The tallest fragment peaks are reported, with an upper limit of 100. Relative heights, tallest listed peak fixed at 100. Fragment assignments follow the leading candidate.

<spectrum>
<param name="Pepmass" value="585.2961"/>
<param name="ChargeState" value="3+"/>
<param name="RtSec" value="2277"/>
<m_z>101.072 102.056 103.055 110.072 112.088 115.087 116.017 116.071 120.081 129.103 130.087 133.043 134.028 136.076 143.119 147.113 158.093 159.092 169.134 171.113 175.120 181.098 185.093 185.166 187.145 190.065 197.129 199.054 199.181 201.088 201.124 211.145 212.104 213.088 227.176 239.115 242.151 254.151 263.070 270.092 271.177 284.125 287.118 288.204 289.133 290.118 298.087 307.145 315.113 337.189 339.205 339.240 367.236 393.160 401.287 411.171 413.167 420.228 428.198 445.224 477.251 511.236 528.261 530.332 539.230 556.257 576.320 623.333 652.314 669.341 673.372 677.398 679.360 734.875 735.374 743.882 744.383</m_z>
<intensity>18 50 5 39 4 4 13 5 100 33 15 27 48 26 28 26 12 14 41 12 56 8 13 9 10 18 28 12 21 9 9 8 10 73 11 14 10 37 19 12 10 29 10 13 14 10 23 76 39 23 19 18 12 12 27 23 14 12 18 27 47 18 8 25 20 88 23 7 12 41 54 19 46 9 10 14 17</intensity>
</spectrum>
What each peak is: 147.113 is y1 +K, 307.145 is y2 +C(cam), 420.228 is y3 +I, 477.251 is y4 +G, 576.320 is y5 +V, 673.372 is y6 +P, 337.189 is y6²⁺, 315.113 is b2 +(cam)-C(cam)P, 428.198 is b3 +L, 556.257 is b4 +Q, 669.341 is b5 +L, 129.103 is y1-H2O, 130.087 is y1-NH3, 289.133 is y2-H2O, 290.118 is y2-NH3, 539.230 is b4-NH3, 652.314 is b5-NH3, 190.065 is a1, 287.118 is a2, 528.261 is a4, 254.151 is internal PVG, 284.125 is internal PDA, 339.205 is internal PLQ, 367.236 is internal PVGI, 413.167 is internal PDAE, 101.072 is Q immonium, 102.056 is E immonium, 133.043 is C(cam) immonium
Proposed sequence: (cam)-C(cam)PLQLPDAEPVGIC(cam)K (55%)
Neutral mass: 1752.866 Da

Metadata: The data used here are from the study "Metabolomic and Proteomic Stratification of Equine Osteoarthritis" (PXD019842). Biological source: Equus caballus. Recorded for this sample: material: synovial fluid; extract: native (no depletion). The peptides come from proteins digested with trypsin. Mass spectrometer: Q Exactive.